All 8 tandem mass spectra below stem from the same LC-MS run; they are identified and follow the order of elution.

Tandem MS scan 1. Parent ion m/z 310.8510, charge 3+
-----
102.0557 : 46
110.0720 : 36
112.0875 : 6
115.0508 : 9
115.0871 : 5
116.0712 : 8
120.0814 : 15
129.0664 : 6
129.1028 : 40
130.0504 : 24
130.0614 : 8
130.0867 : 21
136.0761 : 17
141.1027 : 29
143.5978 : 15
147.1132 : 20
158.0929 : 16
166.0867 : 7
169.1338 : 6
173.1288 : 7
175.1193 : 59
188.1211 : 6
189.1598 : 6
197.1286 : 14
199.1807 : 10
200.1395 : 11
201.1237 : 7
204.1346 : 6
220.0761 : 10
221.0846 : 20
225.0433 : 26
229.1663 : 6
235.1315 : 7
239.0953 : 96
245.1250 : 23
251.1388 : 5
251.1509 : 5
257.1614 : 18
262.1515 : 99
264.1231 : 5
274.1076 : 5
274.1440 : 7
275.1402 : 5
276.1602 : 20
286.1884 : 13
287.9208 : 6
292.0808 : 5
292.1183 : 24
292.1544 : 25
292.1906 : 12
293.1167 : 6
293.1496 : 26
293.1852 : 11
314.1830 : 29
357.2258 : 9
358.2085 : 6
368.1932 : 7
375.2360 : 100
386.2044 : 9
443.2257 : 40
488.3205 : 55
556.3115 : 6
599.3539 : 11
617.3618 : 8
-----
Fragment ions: 175.1193 y1, 262.1515 y2, 375.2360 y3, 188.1211 y3++, 488.3205 y4, 617.3618 y5, 314.1830 b2, 443.2257 b3, 556.3115 b4, 158.0929 y1-NH3, 245.1250 y2-NH3, 357.2258 y3-H2O, 358.2085 y3-NH3, 599.3539 y5-H2O, 286.1884 a2, 102.0557 imm E, 112.0875 imm R-NH3
Rank 1: K(gg)AELLSR
Reliability: 99%
Other possibilities: none
Modifications: a diglycine remnant of ubiquitin on K1
Formula: C39H71N13O13
Measured neutral mass: 929.531 Da

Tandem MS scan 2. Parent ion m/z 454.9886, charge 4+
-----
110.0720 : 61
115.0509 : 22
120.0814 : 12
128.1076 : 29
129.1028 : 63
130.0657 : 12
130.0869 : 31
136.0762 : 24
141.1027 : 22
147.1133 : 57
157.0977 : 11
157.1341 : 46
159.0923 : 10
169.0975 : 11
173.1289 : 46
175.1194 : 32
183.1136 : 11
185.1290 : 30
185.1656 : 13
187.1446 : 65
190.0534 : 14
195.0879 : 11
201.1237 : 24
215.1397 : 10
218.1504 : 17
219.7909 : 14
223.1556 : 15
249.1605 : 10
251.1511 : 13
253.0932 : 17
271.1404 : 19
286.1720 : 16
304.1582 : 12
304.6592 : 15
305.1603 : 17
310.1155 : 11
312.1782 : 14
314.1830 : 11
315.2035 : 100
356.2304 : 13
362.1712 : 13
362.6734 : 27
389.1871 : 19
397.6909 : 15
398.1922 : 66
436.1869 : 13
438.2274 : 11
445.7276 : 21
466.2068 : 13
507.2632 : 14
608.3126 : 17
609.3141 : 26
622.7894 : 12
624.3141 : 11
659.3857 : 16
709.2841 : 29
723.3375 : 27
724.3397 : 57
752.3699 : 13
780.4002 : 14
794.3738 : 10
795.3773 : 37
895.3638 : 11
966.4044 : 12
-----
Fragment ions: 147.1133 y1, 218.1504 y2, 315.2035 y3, 624.3141 y6, 780.4002 y8, 752.3699 y13++, 201.1237 b2, 129.1028 y1-H2O, 130.0869 y1-NH3, 622.7894 y12-NH3++, 183.1136 b2-H2O, 173.1289 a2, 310.1155 GHD internal, 110.0720 imm H
Rank 1: VTLK(gg)QDTHGVGHDPAK
Reliability: 90%
Other possibilities: none
Modifications: a diglycine remnant of ubiquitin on K4
Formula: C77H125N25O26
Measured neutral mass: 1815.925 Da

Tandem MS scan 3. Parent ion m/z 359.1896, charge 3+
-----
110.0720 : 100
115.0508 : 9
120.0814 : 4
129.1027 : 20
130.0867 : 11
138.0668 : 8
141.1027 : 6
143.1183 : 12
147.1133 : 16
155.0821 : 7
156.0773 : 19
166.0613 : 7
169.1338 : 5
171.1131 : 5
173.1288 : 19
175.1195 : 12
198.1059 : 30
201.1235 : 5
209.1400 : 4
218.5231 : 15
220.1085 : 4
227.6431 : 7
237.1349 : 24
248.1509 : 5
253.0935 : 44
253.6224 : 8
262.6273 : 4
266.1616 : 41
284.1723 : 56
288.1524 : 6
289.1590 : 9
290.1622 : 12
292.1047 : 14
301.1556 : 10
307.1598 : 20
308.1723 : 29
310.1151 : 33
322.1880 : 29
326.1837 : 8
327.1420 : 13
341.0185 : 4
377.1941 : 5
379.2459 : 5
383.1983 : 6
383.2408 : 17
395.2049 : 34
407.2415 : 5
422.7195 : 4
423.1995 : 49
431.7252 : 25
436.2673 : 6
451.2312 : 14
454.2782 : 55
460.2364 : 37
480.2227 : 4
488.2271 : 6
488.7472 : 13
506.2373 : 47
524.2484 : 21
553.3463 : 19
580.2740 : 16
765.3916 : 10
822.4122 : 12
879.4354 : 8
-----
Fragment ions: 175.1195 y1, 322.1880 y2, 451.2312 y3, 580.2740 y4, 822.4122 y5, 879.4354 y6, 488.7472 y7++, 169.1338 a2, 120.0814 imm F
Rank 1: VPGK(gg)EEFR
Reliability: 90%
Other possibilities: none
Modifications: a diglycine remnant of ubiquitin on K4
Formula: C47H74N14O15
Measured neutral mass: 1074.547 Da
Further peaks fit a co-eluting peptide: HDGITVAVHK, 3+, precursor 359.53. Ions: 147.1133 y1, 253.0935 b2, 284.1723 y2, 310.1151 b3, 383.2408 y3, 423.1995 b4, 454.2782 y4, 524.2484 b5, 553.3463 y5

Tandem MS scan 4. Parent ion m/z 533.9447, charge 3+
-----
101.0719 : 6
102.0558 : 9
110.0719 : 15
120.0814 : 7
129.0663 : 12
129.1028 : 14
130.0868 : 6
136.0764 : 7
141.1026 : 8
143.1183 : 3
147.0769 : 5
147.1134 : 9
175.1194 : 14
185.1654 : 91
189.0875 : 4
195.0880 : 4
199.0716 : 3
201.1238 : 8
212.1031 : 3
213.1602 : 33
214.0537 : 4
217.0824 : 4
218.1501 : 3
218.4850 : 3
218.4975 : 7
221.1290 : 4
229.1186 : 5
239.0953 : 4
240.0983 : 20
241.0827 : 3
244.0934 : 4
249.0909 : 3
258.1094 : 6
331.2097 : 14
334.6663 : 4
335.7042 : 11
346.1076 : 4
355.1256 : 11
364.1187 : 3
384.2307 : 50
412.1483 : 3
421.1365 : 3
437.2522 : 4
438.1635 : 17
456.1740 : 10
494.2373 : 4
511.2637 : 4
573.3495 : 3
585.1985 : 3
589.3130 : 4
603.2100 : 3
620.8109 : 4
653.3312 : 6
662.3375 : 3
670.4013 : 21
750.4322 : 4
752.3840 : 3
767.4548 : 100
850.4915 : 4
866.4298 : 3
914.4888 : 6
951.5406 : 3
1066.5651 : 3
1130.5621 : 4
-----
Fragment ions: 175.1194 y1, 331.2097 y3, 573.3495 y4, 670.4013 y5, 335.7042 y5++, 767.4548 y6, 384.2307 y6++, 914.4888 y7, 1130.5621 y9, 213.1602 b2, 750.4322 y6-NH3, 850.4915 y7-CH4SO, 951.5406 y8-CH4SO, 1066.5651 y9-CH4SO, 620.8109 y10-H2O++, 866.4298 b8-CH4SO, 185.1654 a2, 189.0875 DT-CO internal, 199.0716 DT-H2O internal, 201.1238 VE-CO internal, 217.0824 DT internal, 229.1186 VE internal, 240.0983 EQ-H2O internal, 244.0934 QD internal, 249.0909 TM(ox) internal, 258.1094 EQ internal, 346.1076 DTM(ox)-H2O internal, 364.1187 DTM(ox) internal, 437.2522 PPK(gg) internal, 101.0719 imm Q, 102.0558 imm E
Rank 1: IVEQDTM(ox)PPK(gg)GVR
Reliability: 99%
Other possibilities: none
Modifications: oxidation on M7 and a diglycine remnant of ubiquitin on K10
Formula: C67H114N20O23S
Measured neutral mass: 1598.812 Da

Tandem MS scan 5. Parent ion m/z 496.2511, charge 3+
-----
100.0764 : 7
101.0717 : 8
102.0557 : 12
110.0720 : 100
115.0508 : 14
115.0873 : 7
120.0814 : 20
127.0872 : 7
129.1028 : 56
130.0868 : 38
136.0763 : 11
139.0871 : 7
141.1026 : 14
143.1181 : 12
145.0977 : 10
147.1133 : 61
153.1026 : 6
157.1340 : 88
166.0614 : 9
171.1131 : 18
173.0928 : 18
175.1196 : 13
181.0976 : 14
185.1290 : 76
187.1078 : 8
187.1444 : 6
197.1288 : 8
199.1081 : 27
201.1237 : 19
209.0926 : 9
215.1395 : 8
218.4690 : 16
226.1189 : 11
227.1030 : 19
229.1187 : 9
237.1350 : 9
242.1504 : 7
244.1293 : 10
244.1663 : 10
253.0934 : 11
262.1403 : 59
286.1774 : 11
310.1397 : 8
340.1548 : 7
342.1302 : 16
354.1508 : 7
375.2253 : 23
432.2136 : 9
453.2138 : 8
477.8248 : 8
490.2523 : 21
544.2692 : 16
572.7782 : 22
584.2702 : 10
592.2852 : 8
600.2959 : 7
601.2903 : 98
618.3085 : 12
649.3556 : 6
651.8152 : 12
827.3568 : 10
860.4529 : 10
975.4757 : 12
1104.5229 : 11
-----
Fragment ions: 147.1133 y1, 262.1403 y2, 375.2253 y3, 490.2523 y4, 618.3085 y5, 860.4529 y6, 975.4757 y7, 1104.5229 y8, 601.2903 y9++, 651.8152 y10++, 185.1290 b2, 286.1774 b3, 129.1028 y1-H2O, 130.0868 y1-NH3, 244.1293 y2-H2O, 600.2959 y5-H2O, 592.2852 y9-H2O++, 157.1340 a2, 145.0977 AT-CO internal, 171.1131 TP-CO internal, 173.0928 AT internal, 181.0976 TP-H2O internal, 199.1081 TP internal, 201.1237 DI-CO internal, 209.0926 PE-H2O internal, 227.1030 PE internal, 229.1187 DI internal, 342.1302 PED internal, 584.2702 PEDK(gg) internal, 827.3568 PEDK(gg)QD internal, 101.0717 imm Q, 102.0557 imm E
Rank 1: LATPEDK(gg)QDIDK
Reliability: 99%
Other possibilities: none
Modifications: a diglycine remnant of ubiquitin on K7
Formula: C62H103N17O25
Measured neutral mass: 1485.731 Da

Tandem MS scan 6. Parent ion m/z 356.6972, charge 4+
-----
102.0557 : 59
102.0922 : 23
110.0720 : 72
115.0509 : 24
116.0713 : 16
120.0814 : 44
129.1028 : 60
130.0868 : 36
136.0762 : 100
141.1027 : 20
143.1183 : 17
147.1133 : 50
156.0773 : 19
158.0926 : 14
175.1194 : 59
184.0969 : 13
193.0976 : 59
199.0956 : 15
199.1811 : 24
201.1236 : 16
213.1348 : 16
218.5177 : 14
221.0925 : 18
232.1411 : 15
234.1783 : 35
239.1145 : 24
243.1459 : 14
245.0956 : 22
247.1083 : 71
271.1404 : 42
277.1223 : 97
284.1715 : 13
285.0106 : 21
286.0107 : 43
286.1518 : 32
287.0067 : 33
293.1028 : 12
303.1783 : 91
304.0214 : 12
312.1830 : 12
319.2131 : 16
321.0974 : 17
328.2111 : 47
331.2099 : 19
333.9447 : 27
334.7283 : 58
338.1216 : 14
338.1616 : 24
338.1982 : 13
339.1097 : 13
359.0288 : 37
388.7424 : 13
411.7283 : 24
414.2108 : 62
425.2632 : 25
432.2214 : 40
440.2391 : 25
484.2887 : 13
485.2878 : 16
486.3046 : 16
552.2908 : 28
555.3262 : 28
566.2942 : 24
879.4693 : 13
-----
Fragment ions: 175.1194 y1, 303.1783 y2, 432.2214 y3, 552.2908 b4, 879.4693 b7, 440.2391 b7++, 158.0926 y1-NH3, 286.1518 y2-NH3, 414.2108 y3-H2O, 102.0557 imm E, 110.0720 imm H
Rank 1: AK(gg)THVLDIEQR
Reliability: 99%
Other possibilities: none
Modifications: a diglycine remnant of ubiquitin on K2
Formula: C60H102N20O20
Measured neutral mass: 1422.760 Da

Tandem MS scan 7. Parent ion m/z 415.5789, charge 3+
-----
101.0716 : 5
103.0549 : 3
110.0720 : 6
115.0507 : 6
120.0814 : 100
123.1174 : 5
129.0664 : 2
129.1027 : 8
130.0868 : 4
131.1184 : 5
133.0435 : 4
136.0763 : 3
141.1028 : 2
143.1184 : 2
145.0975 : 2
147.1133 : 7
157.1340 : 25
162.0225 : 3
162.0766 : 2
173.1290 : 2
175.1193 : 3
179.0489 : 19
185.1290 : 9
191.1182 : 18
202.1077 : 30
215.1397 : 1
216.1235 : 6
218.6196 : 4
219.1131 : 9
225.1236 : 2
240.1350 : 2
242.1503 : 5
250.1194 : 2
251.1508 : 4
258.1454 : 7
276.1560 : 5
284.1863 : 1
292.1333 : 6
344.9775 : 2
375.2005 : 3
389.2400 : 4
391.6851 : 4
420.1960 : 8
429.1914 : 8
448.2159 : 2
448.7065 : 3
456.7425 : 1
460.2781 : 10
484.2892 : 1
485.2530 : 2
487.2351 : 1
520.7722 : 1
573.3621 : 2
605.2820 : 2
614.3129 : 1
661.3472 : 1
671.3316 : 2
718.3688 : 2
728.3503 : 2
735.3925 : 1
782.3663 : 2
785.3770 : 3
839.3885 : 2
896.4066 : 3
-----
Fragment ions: 147.1133 y1, 276.1560 y2, 389.2400 y3, 460.2781 y4, 573.3621 y5, 129.0664 b2, 242.1503 b3, 484.2892 b4, 129.1027 y1-H2O, 130.0868 y1-NH3, 258.1454 y2-H2O, 101.0716 a2
Rank 1: AGIK(gg)STIAIEK
Reliability: 90%
Other possibilities: none
Modifications: a diglycine remnant of ubiquitin on K4
Formula: C54H97N15O18
Measured neutral mass: 1243.715 Da

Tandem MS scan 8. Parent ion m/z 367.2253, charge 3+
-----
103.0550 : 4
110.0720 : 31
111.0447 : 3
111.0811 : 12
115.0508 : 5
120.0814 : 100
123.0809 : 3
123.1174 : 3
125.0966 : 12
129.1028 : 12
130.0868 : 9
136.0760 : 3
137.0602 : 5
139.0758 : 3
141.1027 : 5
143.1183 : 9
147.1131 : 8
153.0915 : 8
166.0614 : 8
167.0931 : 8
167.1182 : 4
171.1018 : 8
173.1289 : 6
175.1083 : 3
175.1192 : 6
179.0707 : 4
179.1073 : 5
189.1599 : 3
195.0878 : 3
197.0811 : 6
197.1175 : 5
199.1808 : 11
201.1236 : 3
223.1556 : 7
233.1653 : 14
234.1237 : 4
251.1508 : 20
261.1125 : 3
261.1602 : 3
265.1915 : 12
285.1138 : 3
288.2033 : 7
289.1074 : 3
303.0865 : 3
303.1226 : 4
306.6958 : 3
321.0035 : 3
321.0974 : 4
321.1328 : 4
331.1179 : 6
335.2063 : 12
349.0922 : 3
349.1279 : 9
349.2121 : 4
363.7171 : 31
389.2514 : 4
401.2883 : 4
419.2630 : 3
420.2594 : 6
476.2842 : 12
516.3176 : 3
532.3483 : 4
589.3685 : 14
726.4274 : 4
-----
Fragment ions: 147.1131 y1, 389.2514 y2, 476.2842 y3, 589.3685 y4, 726.4274 y5, 363.7171 y5++, 420.2594 y6++, 261.1602 b2, 129.1028 y1-H2O, 130.0868 y1-NH3, 233.1653 a2, 173.1289 LS-CO internal, 201.1236 LS internal, 223.1556 IH-CO internal, 251.1508 IH internal, 110.0720 imm H, 120.0814 imm F
Rank 1: FLIHLSK(gg)K
Reliability: 99%
Other possibilities: none
Modifications: a diglycine remnant of ubiquitin on K7
Formula: C52H86N14O12
Measured neutral mass: 1098.654 Da

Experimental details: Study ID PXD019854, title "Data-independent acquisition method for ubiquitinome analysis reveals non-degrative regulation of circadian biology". Organism of origin: Homo sapiens. Conditions of this sample: strain: U2OS; material: cells; treatment: MG132 (proteasome inhibitor); dose: 10 µM; time: 4 h; medium: DMEM with 10% fetal bovine serum; extract: diGly (K-ε-GG) antibody enrichment; fraction: pool P2. enzyme=trypsin. Data were collected with HCD fragmentation on Q Exactive.